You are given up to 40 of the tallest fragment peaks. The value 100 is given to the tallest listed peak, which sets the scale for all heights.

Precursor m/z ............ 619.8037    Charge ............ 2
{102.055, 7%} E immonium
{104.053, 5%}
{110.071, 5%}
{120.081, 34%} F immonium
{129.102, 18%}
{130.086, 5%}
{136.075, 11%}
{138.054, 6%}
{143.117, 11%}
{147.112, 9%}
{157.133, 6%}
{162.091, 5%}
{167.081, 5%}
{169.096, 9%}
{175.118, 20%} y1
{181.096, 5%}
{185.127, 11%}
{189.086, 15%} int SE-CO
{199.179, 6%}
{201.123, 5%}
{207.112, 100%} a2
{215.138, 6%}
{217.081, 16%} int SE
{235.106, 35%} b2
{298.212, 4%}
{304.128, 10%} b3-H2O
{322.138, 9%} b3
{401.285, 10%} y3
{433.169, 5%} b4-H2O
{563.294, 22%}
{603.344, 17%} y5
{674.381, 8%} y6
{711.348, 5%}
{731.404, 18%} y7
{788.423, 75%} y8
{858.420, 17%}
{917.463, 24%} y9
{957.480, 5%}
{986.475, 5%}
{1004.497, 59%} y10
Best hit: SFSEGGASDLLR
Reliability: 0.99
PTMs: none; Formula: C52H83N15O20; Calculated monoisotopic mass: 1237.5939 Da; Mass error: -0.8 ppm; Share of listed intensity explained: 71%; Cleavages seen: 8 of 11; Measured neutral mass: 1237.593 Da

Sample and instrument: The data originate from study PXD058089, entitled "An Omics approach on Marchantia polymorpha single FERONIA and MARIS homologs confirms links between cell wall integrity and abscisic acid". The material is from Marchantia polymorpha. Experimental condition: run type: fraction series; material: thallus with rhizoids; pooled conditions: Tak-1, Tak-2, Mpfer-1, Mpmri-1; extract: strong cation exchange fractionation; fraction: SCX fraction 7. Enzyme used for proteolysis: trypsin. Spectra from Q Exactive Plus, fragmentation method HCD.